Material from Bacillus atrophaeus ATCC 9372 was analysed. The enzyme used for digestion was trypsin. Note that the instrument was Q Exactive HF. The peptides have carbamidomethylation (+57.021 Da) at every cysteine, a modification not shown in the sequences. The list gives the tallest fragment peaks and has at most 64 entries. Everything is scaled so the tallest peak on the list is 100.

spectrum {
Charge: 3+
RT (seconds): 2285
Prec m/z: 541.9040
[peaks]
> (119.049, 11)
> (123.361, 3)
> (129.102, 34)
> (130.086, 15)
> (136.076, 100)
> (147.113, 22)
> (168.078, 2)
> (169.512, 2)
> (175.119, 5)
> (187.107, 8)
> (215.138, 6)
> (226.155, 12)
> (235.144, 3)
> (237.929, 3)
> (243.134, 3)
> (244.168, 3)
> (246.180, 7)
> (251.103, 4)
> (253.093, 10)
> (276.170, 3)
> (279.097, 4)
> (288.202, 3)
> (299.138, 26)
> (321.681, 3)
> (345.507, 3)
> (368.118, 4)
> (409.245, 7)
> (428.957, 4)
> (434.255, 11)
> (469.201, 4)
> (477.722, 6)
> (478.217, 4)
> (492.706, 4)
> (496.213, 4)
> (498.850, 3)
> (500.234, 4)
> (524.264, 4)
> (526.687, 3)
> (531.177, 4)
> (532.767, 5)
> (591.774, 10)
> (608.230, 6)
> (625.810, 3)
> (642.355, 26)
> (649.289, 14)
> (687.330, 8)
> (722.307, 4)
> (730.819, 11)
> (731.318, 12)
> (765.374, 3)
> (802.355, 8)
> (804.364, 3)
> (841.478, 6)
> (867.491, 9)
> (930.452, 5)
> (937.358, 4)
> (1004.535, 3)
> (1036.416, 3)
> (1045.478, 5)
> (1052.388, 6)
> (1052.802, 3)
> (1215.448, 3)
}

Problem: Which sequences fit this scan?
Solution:
1. YYDHDKDYDYVK (0.99)

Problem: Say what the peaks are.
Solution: y1-H2O 129.102; y1-NH3 130.086; imm(Y) 136.076; y1 147.113; y2 246.180; int. YD-CO 251.103; int. DH 253.093; int. YD 279.097; a2 299.138; int. DHD 368.118; y3 409.245; int. DHDK 496.213; y4 524.264; int. YDHD 531.177; y9^2+ 591.774; b9^2+ 608.230; y10^2+ 649.289; y5 687.330; y11-NH3^2+ 722.307; y11^2+ 730.819; y11^2+ isotope 731.318; y6 802.355; y7 930.452; b7 937.358; y8 1045.478; b9 1215.448

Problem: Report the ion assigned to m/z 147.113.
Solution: The ion y1 gives the peak at m/z 147.113; it corresponds to the last residue (K), charge 1+.

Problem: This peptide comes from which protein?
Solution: Spore coat protein C (BATR1942_00610, A0ABM5LTD6), residues 40 to 51.